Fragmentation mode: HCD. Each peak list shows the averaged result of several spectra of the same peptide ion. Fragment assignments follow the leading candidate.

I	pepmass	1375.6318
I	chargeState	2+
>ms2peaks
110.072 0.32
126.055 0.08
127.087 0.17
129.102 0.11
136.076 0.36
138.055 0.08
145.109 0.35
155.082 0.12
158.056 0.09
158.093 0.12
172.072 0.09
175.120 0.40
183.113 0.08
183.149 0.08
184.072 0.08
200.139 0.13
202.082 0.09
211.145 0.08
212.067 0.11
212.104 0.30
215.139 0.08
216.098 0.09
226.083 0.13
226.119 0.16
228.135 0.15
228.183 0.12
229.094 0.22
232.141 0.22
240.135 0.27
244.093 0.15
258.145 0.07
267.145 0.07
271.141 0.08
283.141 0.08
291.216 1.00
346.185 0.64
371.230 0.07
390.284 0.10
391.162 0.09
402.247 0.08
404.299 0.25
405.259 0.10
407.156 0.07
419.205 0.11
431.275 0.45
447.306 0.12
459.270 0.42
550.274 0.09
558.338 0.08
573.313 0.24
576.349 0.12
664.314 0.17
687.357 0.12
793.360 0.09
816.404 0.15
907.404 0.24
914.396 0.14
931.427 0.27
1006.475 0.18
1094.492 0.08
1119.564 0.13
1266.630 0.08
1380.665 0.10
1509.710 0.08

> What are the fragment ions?
175.120 (y1 +R), 550.274 (y4 +NNF), 664.314 (y5 +N), 793.360 (y6 +E), 907.404 (y7 +N), 1006.475 (y8 +V), 1119.564 (y9 +I), 1266.630 (y10 +F), 1380.665 (y11 +N), 1509.710 (y12 +E), 232.141 (b1 +[iTRAQ4plex]-S), 346.185 (b2 +N), 459.270 (b3 +I), 573.313 (b4 +N), 687.357 (b5 +N), 816.404 (b6 +E), 931.427 (b7 +D), 1094.492 (b8 +Y), 158.093 (y1-NH3), 419.205 (y3-NH3), 914.396 (b7-NH3), 431.275 (a3), 200.139 (NI-CO internal), 216.098 (NE-CO internal), 226.083 (NE-H2O internal), 228.135 (NI internal), 229.094 (NN internal), 244.093 (NE internal), 391.162 (FEN internal), 136.076 (imm(Y)), 145.109 (cleaved tag)

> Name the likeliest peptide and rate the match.
[iTRAQ4plex]-SNINNEDYFENFIVNENNNFR [near certain, 99%]

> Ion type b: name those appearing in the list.
b1, b2, b3, b4, b5, b6, b7 and b8.

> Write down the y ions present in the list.
y1, y4, y5, y6, y7, y8, y9, y10, y11 and y12.

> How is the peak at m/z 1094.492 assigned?
What appears at m/z 1094.492 is b8, namely the first 8 residues (SNINNEDY), charge 1+.